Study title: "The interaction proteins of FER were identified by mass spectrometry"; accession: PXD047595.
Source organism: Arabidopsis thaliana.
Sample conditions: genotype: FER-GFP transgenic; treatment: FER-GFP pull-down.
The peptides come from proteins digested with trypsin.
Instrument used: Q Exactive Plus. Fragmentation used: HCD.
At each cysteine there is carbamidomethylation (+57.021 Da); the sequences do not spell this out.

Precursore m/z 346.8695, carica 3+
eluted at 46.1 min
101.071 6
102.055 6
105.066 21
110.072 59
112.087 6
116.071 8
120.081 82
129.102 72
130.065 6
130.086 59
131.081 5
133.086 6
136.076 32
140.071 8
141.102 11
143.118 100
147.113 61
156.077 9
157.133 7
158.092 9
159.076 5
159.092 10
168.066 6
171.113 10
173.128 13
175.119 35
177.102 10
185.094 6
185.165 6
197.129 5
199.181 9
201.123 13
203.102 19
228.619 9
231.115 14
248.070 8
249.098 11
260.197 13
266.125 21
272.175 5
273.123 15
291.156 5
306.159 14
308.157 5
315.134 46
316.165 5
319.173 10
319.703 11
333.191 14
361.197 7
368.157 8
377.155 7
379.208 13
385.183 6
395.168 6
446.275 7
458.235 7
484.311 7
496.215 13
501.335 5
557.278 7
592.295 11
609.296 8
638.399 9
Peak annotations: 101.07 = immonium Q, 102.06 = immonium E, 110.07 = immonium H, 129.10 = y1-H2O+, 130.09 = y1-NH3+, 143.12 = a2+, 147.11 = y1+, 171.11 = b2+, 260.20 = y2+, 319.70 = y5++, 368.16 = internal-TEH, 377.16 = internal-EHQ-H2O, 379.21 = internal-HQL, 395.17 = internal-EHQ, 484.31 = y4-NH3+, 496.22 = internal-TEHQ, 501.34 = y4+, 638.40 = y5+
Leading candidate: GLTEHQLLK
P(correct): 0.99
Not ruled out: none
Molecular formula: C46H79N13O14; Theoretical neutral mass: 1037.5869 Da; Bond coverage: 5 of 8; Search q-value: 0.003; From protein: Small ribosomal subunit protein uS4c (rps4, P56799); Protein's organism: Arabidopsis thaliana; Residues the ladder does not order: G1-L2, T3-E4, Q6-L7